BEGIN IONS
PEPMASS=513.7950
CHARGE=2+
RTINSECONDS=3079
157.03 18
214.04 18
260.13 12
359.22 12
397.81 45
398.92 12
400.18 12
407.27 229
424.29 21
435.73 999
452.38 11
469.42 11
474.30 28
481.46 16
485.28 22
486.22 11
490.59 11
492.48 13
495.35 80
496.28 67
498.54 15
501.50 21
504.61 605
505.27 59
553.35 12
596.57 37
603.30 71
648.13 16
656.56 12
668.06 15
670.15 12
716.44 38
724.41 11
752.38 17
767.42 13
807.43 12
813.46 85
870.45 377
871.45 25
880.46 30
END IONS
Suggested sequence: GVGPIEDVLK, probability 0.99
Cleavages seen: 8 of 9
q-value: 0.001
Precursor neutral mass: 1025.575 Da
Identified fragments: 474.30 [y4]; 603.30 [y5]; 716.44 [y6]; 813.46 [y7]; 407.27 [y7^2+]; 870.45 [y8]; 435.73 [y8^2+]; 485.28 [y9^2+]; 424.29 [b5]; 767.42 [b8]; 880.46 [b9]; 504.61 [precursor-H2O^2+]; 871.45 [y8 13C]

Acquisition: Digested with trypsin. MS2 spectra: CID, acquired on LTQ Orbitrap Velos. Low-resolution MS/MS; allow 0.5 m/z on fragment masses.